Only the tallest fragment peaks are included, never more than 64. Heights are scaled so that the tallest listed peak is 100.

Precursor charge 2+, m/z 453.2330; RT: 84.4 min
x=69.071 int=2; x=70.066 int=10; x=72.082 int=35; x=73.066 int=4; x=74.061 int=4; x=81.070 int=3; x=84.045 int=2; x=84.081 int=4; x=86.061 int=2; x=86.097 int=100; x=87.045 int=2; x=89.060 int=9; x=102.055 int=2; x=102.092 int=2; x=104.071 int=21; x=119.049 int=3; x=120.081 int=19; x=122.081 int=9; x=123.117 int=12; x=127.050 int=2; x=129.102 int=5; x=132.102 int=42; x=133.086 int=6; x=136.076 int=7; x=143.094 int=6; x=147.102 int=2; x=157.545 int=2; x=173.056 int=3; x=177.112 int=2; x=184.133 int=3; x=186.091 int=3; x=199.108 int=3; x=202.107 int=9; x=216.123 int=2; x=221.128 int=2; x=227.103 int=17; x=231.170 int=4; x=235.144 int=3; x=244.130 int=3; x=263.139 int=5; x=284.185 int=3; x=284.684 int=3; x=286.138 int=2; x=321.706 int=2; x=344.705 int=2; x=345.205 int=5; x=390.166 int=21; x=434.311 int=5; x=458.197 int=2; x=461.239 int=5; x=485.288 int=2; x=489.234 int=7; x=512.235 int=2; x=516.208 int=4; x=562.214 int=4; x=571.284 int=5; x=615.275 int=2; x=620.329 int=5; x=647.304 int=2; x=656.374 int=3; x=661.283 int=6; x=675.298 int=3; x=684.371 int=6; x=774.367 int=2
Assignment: GDIPEYVL [95%]
Formula: C42H64N8O14
Calculated monoisotopic mass: 904.4542 Da
Explained intensity: 58%
Bonds covered: 5 of 7
Protein match: Cleavage stimulation factor subunit 3 (CSTF3, Q12996)
Precursor neutral mass: 904.451 Da
Matched peaks:
ion	m/z
immonium P	70.066
immonium V	72.082
immonium E-H2O	84.045
immonium L/I	86.097
immonium E	102.055
y1	132.102
immonium Y	136.076
b2	173.056
int PE-CO	199.108
int PE	227.103
y2	231.170
int YV-CO	235.144
int YV	263.139
b3	286.138
int PEY	390.166
int PEYV	489.234
b5	512.235
y5	620.329
a6	647.304
b6	675.298
b7	774.367

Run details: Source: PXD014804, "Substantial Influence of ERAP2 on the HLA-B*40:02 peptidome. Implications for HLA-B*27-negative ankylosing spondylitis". Derived from Homo sapiens. Sample conditions: strain: HMy2.C1R transfected with HLA-B*40:02; material: B lymphoblastoid cells; extract: HLA class I-bound peptides (W6/32 immunoaffinity, acid elution). No protease was used to prepare these peptides. Acquisition details: instrument Q Exactive, fragmentation HCD.